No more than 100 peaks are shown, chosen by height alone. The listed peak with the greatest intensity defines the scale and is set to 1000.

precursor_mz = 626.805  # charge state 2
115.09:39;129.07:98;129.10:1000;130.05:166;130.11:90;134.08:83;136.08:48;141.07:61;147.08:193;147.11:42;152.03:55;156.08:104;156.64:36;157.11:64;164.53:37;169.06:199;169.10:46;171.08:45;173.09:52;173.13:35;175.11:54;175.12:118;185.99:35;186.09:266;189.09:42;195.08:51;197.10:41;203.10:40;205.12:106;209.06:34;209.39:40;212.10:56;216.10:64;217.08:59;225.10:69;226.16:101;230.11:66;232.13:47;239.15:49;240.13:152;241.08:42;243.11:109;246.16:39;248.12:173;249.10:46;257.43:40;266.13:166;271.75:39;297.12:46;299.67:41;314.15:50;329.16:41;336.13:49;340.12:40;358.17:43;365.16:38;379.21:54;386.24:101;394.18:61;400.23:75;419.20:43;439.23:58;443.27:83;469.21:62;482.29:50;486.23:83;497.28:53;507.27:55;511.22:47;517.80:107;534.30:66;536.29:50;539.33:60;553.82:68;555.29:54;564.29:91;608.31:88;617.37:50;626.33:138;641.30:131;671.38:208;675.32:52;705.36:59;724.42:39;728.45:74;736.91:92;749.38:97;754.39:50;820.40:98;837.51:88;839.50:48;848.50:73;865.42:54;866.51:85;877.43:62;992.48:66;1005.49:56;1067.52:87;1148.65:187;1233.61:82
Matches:
1. GQGQQIHQQTQ (very high, 99%)
Elemental formula: C50H81N19O19
Calculated mass: 1251.5956 Da
Intensity explained: 27%
Backbone bonds with an ion: 8 of 10
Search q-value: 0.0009
Neutral mass: 1251.595 Da
Peptide ends: one end was not made by the enzyme
Residues the ladder does not order: G1-Q2
Peaks accounted for: 129.07 [y1-H2O], 130.05 [y1-NH3], 147.08 [y1], 169.06 [b2-NH3], 186.09 [b2], 225.10 [b3-H2O], 230.11 [y2-H2O], 243.11 [b3], 248.12 [y2], 314.15 [internal QGQ], 358.17 [y3-H2O], 379.21 [internal QIH], 394.18 [internal HQQ], 486.23 [y4-H2O], 507.27 [internal QQIH], 641.30 [y5], 749.38 [b7], 754.39 [y6], 865.42 [y7-NH3], 877.43 [b8], 992.48 [y8-H2O], 1005.49 [b9], 1067.52 [y9]

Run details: The sample derives from Caenorhabditis elegans. The study asks whether the disordered C-terminal domain of the synaptonemal complex protein SYP-4 carries phosphorylation sites that regulate meiotic crossovers in C. elegans. HA-tagged SYP-4 was immunoprecipitated from meiotic nuclei of synchronised young adults (three biological replicates; two trypsin-digested, one chymotrypsin-digested) and analysed for phosphosites. There are no treatment or genotype comparisons. The sample: strain: syp-4::ha(ie29); gfp::cosa-1(meIs8); genotype: HA-tagged SYP-4, GFP-tagged COSA-1; material: meiotic nuclei from germline; time: young adult (48 hours after L1); medium: peptone-enriched nematode growth medium with E. coli OP50; treatment: bait: anti-HA antibody (SYP-4::HA); extract: anti-HA immunoprecipitation, in-gel digestion. Digestion of the proteins employed chymotrypsin.